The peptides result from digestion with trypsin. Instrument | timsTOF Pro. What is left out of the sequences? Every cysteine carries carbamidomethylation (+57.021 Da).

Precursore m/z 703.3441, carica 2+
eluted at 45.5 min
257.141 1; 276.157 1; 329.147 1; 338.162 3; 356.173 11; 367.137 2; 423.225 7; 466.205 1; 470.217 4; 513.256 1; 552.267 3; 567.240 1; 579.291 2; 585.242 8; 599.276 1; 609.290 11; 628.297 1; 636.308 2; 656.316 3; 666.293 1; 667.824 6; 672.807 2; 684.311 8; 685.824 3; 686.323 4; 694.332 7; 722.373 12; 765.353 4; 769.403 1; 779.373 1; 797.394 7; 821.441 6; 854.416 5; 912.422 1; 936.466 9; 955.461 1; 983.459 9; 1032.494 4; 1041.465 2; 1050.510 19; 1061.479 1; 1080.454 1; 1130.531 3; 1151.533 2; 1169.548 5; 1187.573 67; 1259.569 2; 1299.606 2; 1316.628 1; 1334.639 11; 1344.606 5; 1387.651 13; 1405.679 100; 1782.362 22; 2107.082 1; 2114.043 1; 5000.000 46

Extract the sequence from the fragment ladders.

Since the precursor at m/z 703.3441 has charge 2+, its neutral mass is 1404.674 Da.

Stepping through the y ions from the C-terminus, beginning from water plus a proton (19.018):
y2 276.157: +257.139 = a gap, perhaps E + K, or R + T
y3 423.225: +147.068 = F
y4 552.267: +129.042 = E
y5 609.290: +57.023 = G
y6 722.373: +113.083 = L/I
y7 821.441: +99.068 = V
y8 936.466: +115.025 = D
y9 1050.510: +114.044 = N
y10 1187.573: +137.063 = H
y11 1334.639: +147.066 = F
What is left from the last y ion to MH+: 71.04 = A

b ladder from the N-terminus, baseline proton = 1.007:
b? 356.173: +355.166 = a gap (residues unknown)
b? 470.217: +114.044 = N
b? 585.242: +115.025 = D
b? 684.311: +99.069 = V
b? 797.394: +113.083 = L/I
b? 854.416: +57.022 = G
b? 983.459: +129.043 = E
b? 1130.531: +147.072 = F
b? 1259.569: +129.038 = E
Gap from the last b ion to MH+ - H2O: 128.10 = K

AFHNDVLGEFEK, calculated mass 1404.667 Da, is the peptide that was matched. Note that the steps do not separate L from I.

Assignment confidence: almost certain, 99%
What each peak is: 276.16 -> y2 | 423.23 -> y3 | 552.27 -> y4 | 609.29 -> y5 | 722.37 -> y6 | 821.44 -> y7 | 936.47 -> y8 | 1050.51 -> y9 | 1187.57 -> y10 | 1334.64 -> y11 | 667.82 -> y11²⁺ | 356.17 -> b3 | 470.22 -> b4 | 585.24 -> b5 | 684.31 -> b6 | 797.39 -> b7 | 854.42 -> b8 | 983.46 -> b9 | 1130.53 -> b10 | 1259.57 -> b11 | 1032.49 -> y9-H2O | 1316.63 -> y11-H2O | 338.16 -> b3-H2O | 656.32 -> a6 | 769.40 -> a7 | 955.46 -> a9 | 694.33 -> p-H2O²⁺ | 1405.68 -> p | 329.15 -> int NDV | 367.14 -> int HND | 466.21 -> int HNDV